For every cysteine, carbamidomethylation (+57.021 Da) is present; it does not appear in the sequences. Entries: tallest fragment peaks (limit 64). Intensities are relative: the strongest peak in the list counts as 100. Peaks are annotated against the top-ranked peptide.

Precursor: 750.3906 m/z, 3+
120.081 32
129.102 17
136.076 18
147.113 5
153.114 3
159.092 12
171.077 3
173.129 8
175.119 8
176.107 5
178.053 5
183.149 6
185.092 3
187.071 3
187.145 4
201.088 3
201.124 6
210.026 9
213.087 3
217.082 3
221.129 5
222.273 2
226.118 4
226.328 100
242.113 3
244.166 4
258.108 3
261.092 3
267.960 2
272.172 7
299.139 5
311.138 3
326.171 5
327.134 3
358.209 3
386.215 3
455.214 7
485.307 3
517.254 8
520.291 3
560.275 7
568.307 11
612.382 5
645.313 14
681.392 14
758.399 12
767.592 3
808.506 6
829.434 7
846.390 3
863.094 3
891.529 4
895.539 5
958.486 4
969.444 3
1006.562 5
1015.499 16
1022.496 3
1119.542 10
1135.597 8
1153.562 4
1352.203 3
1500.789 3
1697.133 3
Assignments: y1 +R (175.119), y2 +P (272.172), y3 +N (386.215), y4 +M (517.254), y5 +Q (645.313), y6 +L (758.399), y7 +A (829.434), y8 +E (958.486), y9 +G (1015.499), b6 (568.307), b7 +I (681.392), b9 +PL (891.529), b10 +D (1006.562), b11 +E (1135.597), a2 (183.149), PGS internal (242.113), GEA internal (258.108), PLD internal (326.171), PLDE internal (455.214)
Best candidate: IPGSVNIPLDEVGEALQMNPR, probability 99%
PTMs: none
Precursor error: -1.0 ppm
Share of listed intensity explained: 30%
Bonds covered: 14 of 20
Source protein: Thiosulfate sulfurtransferase like domain containing 3 (Tstd3, A0ABK0LHM8)
Protein's organism: Rattus norvegicus
Order not fixed by the main ion series: I1-N6, P8-L9

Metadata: Species of origin: Rattus norvegicus. The sample: strain: Brown Norway; material: visual cortex; treatment: orchiectomy. The digesting enzyme was trypsin. The mass spectrometer was Orbitrap Exploris 480.